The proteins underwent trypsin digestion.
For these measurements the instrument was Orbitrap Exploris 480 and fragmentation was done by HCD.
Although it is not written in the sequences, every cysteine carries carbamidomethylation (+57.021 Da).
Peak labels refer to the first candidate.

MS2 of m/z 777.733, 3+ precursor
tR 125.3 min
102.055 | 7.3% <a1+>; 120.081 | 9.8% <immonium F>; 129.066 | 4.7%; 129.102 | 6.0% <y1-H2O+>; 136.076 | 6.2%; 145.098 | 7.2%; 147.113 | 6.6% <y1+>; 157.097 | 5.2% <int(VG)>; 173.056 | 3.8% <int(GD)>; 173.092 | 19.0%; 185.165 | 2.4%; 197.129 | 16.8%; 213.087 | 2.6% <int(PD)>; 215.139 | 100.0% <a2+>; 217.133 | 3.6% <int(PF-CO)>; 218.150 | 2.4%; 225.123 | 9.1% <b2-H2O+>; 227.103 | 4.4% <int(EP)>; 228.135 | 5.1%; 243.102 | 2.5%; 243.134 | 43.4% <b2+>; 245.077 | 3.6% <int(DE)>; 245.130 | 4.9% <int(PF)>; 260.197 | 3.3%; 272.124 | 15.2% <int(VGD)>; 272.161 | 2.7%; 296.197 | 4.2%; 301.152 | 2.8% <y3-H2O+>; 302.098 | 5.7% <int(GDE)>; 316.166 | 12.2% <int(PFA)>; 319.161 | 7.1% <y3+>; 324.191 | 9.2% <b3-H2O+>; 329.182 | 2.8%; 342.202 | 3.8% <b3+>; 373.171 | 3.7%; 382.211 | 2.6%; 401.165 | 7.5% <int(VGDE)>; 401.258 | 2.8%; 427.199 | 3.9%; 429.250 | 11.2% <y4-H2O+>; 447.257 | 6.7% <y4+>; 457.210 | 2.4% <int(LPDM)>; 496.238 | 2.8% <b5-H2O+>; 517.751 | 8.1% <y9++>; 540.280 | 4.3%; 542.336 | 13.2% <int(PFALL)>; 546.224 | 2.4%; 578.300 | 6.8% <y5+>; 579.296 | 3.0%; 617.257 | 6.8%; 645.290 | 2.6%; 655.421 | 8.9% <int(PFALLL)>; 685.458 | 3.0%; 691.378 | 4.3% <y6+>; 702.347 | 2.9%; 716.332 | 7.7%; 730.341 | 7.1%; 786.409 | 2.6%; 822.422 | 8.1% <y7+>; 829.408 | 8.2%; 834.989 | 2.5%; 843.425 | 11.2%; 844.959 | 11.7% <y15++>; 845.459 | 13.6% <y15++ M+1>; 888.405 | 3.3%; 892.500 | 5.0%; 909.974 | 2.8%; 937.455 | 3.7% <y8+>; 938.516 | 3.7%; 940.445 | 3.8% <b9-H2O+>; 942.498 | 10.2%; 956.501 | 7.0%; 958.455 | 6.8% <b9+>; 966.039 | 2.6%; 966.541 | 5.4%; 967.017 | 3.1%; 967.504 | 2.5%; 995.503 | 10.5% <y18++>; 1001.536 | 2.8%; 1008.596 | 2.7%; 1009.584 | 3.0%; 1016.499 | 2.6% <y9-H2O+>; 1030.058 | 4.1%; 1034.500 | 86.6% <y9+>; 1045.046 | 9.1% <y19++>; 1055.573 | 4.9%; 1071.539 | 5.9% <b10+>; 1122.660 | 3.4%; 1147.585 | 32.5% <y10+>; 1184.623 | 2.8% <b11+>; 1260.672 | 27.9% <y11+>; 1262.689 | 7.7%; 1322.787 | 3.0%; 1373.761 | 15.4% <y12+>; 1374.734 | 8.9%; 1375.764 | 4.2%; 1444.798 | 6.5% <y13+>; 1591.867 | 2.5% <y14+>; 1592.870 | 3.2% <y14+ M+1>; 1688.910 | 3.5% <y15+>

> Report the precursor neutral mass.
2330.177 Da, obtained as 3 × (m/z − 1.00728).

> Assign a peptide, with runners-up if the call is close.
{"EIVGDEPFALLLPDMIMKGDK": "high"}

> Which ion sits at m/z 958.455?
Ion: b9+. m/z: 958.455. Corresponds to the first 9 residues (EIVGDEPFA), charge 1+.

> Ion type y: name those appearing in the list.
y1, y3, y4, y5, y6, y7, y8, y9, y10, y11, y12, y13, y14, y15, y18 and y19.

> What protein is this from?
UTP--glucose-1-phosphate uridylyltransferase (exoN, Q1MBW3, Rhizobium johnstonii), residues 123 to 143; it is shared, with other genes numbering 6.